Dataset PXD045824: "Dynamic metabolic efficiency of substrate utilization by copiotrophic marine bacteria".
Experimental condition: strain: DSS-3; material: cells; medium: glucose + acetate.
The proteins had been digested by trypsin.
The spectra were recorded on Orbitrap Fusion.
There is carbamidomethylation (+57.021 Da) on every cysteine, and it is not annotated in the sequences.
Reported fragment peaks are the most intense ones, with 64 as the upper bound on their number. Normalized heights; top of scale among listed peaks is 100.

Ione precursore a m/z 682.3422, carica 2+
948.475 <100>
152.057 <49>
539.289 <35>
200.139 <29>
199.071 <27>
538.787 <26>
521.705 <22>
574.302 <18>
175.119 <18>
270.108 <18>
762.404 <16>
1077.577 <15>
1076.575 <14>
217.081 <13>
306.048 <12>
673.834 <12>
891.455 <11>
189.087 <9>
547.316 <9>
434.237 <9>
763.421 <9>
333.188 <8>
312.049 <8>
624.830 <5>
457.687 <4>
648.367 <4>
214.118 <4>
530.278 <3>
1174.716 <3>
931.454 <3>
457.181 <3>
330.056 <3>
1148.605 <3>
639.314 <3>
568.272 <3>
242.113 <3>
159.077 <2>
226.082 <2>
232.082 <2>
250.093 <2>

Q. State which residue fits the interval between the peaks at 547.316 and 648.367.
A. Observed 101.051, residue mass 101.048, matched to threonine (T).

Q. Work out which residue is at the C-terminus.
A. Arginine, written R.

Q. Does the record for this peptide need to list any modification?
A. Negative.

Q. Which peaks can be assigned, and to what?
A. 175.119: y1, 333.188: y3, 434.237: y4, 547.316: y5, 648.367: y6, 762.404: y7, 891.455: y8, 948.475: y9, 1076.575: y10, 538.787: y10 2+, 574.302: y11 2+, 624.830: y12 2+, 217.081: b2, 931.454: y9-NH3, 530.278: y10-NH3 2+, 199.071: b2-H2O, 270.108: b3-H2O, 189.087: a2, 673.834: parent-NH3 2+, 159.077: internal SA, 200.139: internal AK, 539.289: y10 2+ iso1, 1077.577: y10 iso1

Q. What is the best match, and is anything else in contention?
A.
1. DTAKGENTLTSAR	0.99